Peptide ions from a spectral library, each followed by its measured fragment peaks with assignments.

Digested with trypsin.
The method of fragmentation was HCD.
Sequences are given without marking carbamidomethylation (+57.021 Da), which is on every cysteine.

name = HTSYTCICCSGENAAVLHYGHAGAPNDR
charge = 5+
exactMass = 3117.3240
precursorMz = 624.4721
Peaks
175.119 17 y1+
178.064 24
221.084 12
227.735 46
227.751 29
239.096 13
239.112 14 b2+
321.138 18
366.641 14 b6-H2O++
386.685 21
432.190 12 b7++
489.209 14 b4+
564.745 15
564.997 28
565.248 21
572.244 21 b5-H2O+
590.255 16 b5+
593.266 15
597.772 19 y11++
598.277 20 y11++ M+1
616.962 19 y18+++
617.296 25 y18+++ M+1
629.298 18 y6+
645.972 34 y19+++
654.316 24 y12++
659.275 23
699.315 63 y20+++
700.327 36
703.849 14 y13++
739.369 22 y14++
750.287 58 b6+
752.659 65 y21+++
752.994 100 y21+++ M+1
790.688 21
832.409 15
863.370 33 b7+
894.417 25 y9+
925.437 21
968.957 18
1057.482 23 y10+
ID confidence: 99%